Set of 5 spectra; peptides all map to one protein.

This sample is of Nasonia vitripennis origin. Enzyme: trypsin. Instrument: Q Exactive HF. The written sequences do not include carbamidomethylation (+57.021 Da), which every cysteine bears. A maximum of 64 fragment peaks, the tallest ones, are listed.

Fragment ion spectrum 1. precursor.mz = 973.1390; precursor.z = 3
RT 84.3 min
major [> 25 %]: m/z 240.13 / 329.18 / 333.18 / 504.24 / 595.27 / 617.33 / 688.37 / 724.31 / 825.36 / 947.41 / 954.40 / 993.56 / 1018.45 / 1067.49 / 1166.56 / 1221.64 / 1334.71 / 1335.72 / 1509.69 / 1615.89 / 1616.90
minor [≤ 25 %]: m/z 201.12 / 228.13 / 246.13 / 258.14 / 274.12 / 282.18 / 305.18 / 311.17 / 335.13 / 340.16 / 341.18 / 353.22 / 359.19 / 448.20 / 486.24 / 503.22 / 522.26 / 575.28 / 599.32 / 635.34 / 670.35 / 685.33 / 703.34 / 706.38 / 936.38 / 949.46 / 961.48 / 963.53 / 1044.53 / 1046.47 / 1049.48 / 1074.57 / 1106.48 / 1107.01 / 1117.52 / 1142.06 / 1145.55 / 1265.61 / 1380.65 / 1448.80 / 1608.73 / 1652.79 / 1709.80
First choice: GTVTYIAPAGNYTVEDVVLETEFDGEK [high]
Fragment assignments: {"333.18": "y_3 +GEK", "448.20": "y_4 +D", "595.27": "y_5 +F", "724.31": "y_6 +E", "825.36": "y_7 +T", "954.40": "y_8 +E", "1067.49": "y_9 +L", "1166.56": "y_10 +V", "1265.61": "y_11 +V", "1380.65": "y_12 +D", "1509.69": "y_13 +E", "1709.80": "y_15 +TV", "258.14": "b_3 +GTV", "359.19": "b_4 +T", "522.26": "b_5 +Y", "635.34": "b_6 +I", "706.38": "b_7 +A", "1652.79": "b_16", "936.38": "y_8-H2O", "1049.48": "y_9-H2O", "240.13": "b_3-H2O", "341.18": "b_4-H2O", "504.24": "b_5-H2O", "617.33": "b_6-H2O", "688.37": "b_7-H2O", "201.12": "int. TV", "282.18": "int. IAP", "335.13": "int. GNY", "340.16": "int. PAGN", "353.22": "int. IAPA", "503.22": "int. PAGNY"}

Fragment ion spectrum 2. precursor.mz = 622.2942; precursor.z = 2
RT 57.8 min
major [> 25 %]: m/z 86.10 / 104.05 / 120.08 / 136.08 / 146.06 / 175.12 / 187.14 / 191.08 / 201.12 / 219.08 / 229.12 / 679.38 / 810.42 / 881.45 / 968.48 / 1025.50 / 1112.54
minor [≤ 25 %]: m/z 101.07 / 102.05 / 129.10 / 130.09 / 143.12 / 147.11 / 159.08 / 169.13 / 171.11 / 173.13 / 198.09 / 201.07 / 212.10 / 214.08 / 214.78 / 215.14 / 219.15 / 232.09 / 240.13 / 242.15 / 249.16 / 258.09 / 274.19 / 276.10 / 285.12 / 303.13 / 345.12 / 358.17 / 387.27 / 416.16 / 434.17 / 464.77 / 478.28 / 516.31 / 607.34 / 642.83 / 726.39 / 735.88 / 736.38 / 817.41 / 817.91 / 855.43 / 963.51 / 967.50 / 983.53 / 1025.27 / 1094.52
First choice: MSGSAMYELVR [high]
Fragment assignments: {"175.12": "y_1 +R", "274.19": "y_2 +V", "387.27": "y_3 +L", "516.31": "y_4 +E", "679.38": "y_5 +Y", "810.42": "y_6 +M", "881.45": "y_7 +A", "968.48": "y_8 +S", "1025.50": "y_9 +G", "1112.54": "y_10 +S", "219.08": "b_2 +MS", "276.10": "b_3 +G", "434.17": "b_5 +SA", "1094.52": "y_10-H2O", "201.07": "b_2-H2O", "258.09": "b_3-H2O", "345.12": "b_4-H2O", "416.16": "b_5-H2O", "191.08": "a_2", "159.08": "int. SA", "214.08": "int. SGS-H2O", "232.09": "int. SGS", "303.13": "int. SGSA", "86.10": "imm. L/I", "102.05": "imm. E", "104.05": "imm. M", "136.08": "imm. Y"}

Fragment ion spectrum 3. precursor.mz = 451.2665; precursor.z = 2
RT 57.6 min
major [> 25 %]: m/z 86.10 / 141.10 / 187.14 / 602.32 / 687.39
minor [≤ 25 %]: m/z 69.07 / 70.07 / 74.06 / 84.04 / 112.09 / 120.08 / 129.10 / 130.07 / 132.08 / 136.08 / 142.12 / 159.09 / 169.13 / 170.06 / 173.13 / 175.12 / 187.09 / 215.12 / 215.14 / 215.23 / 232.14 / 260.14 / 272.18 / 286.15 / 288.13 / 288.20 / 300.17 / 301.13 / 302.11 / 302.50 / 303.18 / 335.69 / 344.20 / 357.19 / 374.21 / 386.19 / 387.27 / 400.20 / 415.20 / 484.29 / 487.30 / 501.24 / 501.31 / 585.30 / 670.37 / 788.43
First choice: ITWNVIR [high]
Fragment assignments: {"175.12": "y_1 +R", "288.20": "y_2 +I", "387.27": "y_3 +V", "501.31": "y_4 +N", "687.39": "y_5 +W", "344.20": "y_5^2", "215.14": "b_2 +IT", "484.29": "y_4-NH3", "670.37": "y_5-NH3", "335.69": "y_5-NH3^2", "187.14": "a_2", "260.14": "int. TW-CO", "288.13": "int. TW", "301.13": "int. WN", "400.20": "int. WNV", "74.06": "imm. T", "86.10": "imm. L/I", "112.09": "imm. R-NH3", "159.09": "imm. W"}
Likely interfering peptide: LWDLAAGR, charge 2, m/z 451.25; its peaks: y_2 232.14, b_2 300.17, y_3 303.18, y_4 374.21, b_3 415.20, y_5 487.30, y_6 602.32

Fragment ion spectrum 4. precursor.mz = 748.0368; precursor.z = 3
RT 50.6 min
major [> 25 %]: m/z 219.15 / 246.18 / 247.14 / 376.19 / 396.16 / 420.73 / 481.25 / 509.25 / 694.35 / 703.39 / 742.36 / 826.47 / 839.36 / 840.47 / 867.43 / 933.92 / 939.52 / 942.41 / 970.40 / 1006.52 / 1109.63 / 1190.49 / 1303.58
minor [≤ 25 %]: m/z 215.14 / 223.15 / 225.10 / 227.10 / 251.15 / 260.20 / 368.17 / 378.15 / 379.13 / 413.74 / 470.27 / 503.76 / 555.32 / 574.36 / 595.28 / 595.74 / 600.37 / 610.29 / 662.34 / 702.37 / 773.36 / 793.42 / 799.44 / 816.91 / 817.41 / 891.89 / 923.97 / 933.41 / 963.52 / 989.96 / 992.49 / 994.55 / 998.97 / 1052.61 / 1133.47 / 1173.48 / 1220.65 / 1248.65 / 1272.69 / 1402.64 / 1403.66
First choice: NGSHITGGDMYGIVHENTLVK [high]
Fragment assignments: {"246.18": "y_2 +VK", "574.36": "y_5 +NTL", "703.39": "y_6 +E", "840.47": "y_7 +H", "420.73": "y_7^2", "939.52": "y_8 +V", "470.27": "y_8^2", "1052.61": "y_9 +I", "1109.63": "y_10 +G", "555.32": "y_10^2", "1272.69": "y_11 +Y", "702.37": "y_12^2 +M", "816.91": "y_15^2 +GGD", "867.43": "y_16^2 +T", "923.97": "y_17^2 +I", "992.49": "y_18^2 +H", "396.16": "b_4", "509.25": "b_5 +I", "610.29": "b_6 +T", "839.36": "b_9 +GGD", "970.40": "b_10 +M", "1133.47": "b_11 +Y", "1190.49": "b_12 +G", "595.74": "b_12^2", "1303.58": "b_13 +I", "1402.64": "b_14 +V", "891.89": "b_17^2 +HEN", "998.97": "b_19^2 +TL", "378.15": "b_4-H2O", "379.13": "b_4-NH3", "933.41": "b_18-H2O^2", "933.92": "b_18-NH3^2", "989.96": "b_19-H2O^2", "368.17": "a_4", "481.25": "a_5", "942.41": "a_10", "742.36": "parent-NH3^3", "215.14": "int. IT", "223.15": "int. HI-CO", "225.10": "int. SH", "251.15": "int. HI", "817.41": "y_15^2 iso1"}

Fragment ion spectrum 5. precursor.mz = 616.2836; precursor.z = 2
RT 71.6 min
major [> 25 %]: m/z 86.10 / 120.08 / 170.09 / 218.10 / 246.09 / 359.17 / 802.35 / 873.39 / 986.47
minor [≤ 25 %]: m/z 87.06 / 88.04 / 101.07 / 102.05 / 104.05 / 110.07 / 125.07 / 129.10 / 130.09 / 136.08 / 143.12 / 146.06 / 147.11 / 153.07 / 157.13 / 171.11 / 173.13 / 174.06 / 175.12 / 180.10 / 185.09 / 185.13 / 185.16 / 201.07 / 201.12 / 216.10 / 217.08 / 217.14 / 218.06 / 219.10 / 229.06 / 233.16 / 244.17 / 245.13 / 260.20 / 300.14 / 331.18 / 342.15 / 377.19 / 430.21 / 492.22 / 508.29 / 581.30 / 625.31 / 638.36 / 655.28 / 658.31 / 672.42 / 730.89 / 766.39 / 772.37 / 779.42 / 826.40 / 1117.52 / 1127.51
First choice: NMIAFYDMAR [high]
Fragment assignments: {"175.12": "y_1 +R", "377.19": "y_3 +MA", "492.22": "y_4 +D", "655.28": "y_5 +Y", "802.35": "y_6 +F", "873.39": "y_7 +A", "986.47": "y_8 +I", "1117.52": "y_9 +M", "246.09": "b_2 +NM", "359.17": "b_3 +I", "430.21": "b_4 +A", "229.06": "b_2-NH3", "342.15": "b_3-NH3", "87.06": "a_1", "218.10": "a_2", "331.18": "a_3", "157.13": "int. IA-CO", "185.13": "int. IA", "217.14": "int. MI-CO", "245.13": "int. MI", "86.10": "imm. L/I", "88.04": "imm. D", "104.05": "imm. M", "120.08": "imm. F", "136.08": "imm. Y"}

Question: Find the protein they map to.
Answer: H(+)-transporting two-sector ATPase (100121100, A0A7M7GEF0).

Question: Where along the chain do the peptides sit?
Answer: MSGSAMYELVR (31-41), NGSHITGGDMYGIVHENTLVK (139-159), GTVTYIAPAGNYTVEDVVLETEFDGEK (170-196), NMIAFYDMAR (539-548), ITWNVIR (561-567).

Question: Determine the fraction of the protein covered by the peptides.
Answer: Covered residues: 76/613 (12%).